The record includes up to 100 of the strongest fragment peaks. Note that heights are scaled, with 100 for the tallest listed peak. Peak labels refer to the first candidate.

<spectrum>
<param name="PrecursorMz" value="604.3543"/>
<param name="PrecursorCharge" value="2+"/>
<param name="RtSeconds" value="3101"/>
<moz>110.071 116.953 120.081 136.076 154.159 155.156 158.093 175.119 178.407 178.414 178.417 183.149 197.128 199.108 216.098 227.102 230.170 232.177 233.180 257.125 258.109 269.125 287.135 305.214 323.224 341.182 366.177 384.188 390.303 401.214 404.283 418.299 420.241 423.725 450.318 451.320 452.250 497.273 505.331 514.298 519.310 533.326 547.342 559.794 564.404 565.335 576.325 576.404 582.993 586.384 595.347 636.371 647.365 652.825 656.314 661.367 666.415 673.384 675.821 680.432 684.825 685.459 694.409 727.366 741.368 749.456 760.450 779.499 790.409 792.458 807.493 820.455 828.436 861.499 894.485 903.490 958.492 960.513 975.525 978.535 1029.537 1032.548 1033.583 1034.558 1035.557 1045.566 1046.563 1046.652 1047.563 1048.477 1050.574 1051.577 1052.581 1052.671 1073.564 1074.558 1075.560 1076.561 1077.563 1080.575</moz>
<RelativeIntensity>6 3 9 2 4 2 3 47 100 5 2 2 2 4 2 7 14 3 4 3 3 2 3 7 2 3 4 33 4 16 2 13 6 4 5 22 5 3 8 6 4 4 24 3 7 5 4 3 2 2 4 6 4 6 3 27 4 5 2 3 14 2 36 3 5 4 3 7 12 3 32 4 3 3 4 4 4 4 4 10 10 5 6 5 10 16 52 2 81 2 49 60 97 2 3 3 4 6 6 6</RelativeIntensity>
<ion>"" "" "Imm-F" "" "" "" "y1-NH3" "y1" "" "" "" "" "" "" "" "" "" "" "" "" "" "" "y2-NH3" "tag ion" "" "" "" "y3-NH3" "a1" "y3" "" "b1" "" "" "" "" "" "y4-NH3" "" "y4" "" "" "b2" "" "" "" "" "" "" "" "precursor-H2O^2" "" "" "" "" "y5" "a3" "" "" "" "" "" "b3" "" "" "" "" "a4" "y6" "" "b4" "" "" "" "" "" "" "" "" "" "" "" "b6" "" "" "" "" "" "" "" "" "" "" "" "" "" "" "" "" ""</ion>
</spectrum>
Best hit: [TMTpro]-LEFLPER, probability 0.98
Modifications: a TMTpro tag on the N-terminus
Elemental formula: C50[13C]7H91N11[15N]2O15
Backbone bonds with an ion: 5 of 6

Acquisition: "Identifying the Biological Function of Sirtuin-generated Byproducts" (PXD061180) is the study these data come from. The sample is from Homo sapiens. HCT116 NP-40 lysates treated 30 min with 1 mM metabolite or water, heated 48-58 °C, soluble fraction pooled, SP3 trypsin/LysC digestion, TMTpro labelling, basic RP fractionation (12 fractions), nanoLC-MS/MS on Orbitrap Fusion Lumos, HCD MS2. Recorded for this sample: strain: HCT116; material: cell lysate; extract: soluble fraction after 48-58 °C heat gradient; multiplexed treatments: water control, O-acetyl-ADP-ribose, ADP-ribose, nicotinamide, NAD, AMP (1 mM each). Proteins were digested with trypsin. Fragmentation: HCD; instrument: Orbitrap Fusion Lumos.